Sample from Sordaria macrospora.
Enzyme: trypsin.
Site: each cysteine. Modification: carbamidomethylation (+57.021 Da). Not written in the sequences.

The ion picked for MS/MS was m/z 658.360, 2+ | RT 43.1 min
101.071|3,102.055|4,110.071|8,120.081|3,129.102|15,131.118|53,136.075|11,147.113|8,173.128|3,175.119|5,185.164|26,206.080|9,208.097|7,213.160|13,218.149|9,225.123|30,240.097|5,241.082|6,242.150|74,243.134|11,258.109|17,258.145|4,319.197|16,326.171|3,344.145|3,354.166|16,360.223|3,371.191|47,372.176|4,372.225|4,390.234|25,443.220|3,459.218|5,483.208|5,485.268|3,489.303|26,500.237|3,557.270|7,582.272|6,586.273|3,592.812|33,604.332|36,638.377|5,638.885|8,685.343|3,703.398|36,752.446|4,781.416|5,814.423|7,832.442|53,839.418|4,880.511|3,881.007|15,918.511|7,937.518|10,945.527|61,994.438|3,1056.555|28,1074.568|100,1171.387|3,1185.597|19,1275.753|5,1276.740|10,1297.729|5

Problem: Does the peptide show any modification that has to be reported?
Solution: Modifications to report: none.

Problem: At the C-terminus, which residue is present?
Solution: Lysine (K)

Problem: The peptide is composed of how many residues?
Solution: 12 residues.

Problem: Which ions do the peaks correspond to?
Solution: 147.11 y1 +K, 218.15 y2 +A, 319.20 y3 +T, 390.23 y4 +A, 489.30 y5 +V, 604.33 y6 +D, 703.40 y7 +V, 832.44 y8 +E, 945.53 y9 +L, 1074.57 y10 +E, 242.15 b2 +IQ, 371.19 b3 +E, 129.10 y1-H2O, 372.23 y4-H2O, 814.42 y8-H2O, 1056.56 y10-H2O, 1185.60 y11-NH3, 592.81 y11-H2O++, 225.12 b2-NH3, 354.17 b3-NH3, 240.10 int. QE-H2O, 243.13 int. EL, 258.11 int. QE, 344.15 int. EVD, 372.18 int. ELE, 500.24 int. QELE, 101.07 Q immonium, 102.06 E immonium

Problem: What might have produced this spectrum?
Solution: IQELEVDVATAK
Confidence: confident
Lower-ranked matches: none in contention

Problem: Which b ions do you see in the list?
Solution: b2 and b3.

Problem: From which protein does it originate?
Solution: Kinesin motor domain-containing protein (SMACR_04212, A0A8S8ZIR7), residues 1057 to 1068.